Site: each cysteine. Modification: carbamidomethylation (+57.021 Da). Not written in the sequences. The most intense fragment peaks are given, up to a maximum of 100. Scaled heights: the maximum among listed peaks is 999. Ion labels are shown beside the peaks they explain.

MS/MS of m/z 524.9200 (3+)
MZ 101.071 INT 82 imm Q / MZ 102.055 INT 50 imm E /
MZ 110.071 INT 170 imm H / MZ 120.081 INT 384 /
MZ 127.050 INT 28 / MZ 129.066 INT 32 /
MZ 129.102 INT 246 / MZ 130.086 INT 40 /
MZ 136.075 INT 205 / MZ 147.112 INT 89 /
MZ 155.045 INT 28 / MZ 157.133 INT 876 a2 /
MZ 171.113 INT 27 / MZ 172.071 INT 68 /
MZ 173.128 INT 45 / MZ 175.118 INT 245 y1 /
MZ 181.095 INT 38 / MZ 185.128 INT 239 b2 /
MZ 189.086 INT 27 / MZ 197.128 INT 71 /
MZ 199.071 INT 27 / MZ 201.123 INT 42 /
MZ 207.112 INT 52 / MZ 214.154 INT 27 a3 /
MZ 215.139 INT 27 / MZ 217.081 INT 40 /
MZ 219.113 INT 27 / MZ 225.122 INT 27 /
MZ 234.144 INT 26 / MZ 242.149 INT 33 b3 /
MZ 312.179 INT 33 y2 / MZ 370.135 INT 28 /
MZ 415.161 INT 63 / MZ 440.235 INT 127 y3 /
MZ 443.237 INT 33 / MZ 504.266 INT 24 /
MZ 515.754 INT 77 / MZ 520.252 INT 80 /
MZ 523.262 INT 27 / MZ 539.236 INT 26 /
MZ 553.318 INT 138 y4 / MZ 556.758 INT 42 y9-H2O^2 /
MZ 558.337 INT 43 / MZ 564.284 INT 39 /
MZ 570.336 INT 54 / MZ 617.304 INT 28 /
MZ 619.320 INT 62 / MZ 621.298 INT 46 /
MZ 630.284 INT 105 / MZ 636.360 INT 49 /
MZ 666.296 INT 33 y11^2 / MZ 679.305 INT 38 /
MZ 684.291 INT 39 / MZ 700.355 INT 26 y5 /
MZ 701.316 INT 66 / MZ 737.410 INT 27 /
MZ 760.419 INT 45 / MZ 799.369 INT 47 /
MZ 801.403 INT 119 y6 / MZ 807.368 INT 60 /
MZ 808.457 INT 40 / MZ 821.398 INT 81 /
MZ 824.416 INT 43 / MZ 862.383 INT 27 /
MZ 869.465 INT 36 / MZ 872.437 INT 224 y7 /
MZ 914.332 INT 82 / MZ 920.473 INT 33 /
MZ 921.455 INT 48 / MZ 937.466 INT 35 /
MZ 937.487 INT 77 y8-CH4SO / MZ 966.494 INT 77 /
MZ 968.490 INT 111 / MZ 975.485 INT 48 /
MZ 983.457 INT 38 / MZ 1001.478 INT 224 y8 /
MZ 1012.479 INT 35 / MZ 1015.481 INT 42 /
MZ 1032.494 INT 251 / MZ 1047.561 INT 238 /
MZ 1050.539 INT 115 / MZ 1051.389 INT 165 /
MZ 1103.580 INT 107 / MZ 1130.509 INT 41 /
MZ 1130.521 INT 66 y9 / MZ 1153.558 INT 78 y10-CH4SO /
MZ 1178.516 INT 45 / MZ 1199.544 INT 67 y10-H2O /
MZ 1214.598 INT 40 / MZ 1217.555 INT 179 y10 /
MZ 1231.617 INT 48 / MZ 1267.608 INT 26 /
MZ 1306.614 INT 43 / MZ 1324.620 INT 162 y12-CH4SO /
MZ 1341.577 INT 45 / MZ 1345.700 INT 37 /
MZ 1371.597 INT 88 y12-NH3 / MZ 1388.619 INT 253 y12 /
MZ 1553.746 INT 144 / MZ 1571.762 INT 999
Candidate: ALGNSEEATM[Oxidation]LQHR 99%
Modifications: oxidation on M10
Molecular formula: C63H105N21O24S
Calculated monoisotopic mass: 1571.7362 Da
Error: +1.2 ppm
Matched intensity: 39%
Bonds covered: 12 of 13
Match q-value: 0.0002
From protein: Utrophin (UTRN, P46939)
Location: 2519-2532
Residues the ladder does not order: A1-L2

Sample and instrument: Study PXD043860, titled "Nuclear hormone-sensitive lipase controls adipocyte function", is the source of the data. The origin of the sample is Homo sapiens. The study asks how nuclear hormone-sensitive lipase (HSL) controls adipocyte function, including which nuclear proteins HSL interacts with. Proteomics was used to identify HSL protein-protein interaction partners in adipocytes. Digest: trypsin. Run on Q Exactive. The software merged each recognised isotope cluster into one peak at charge 1.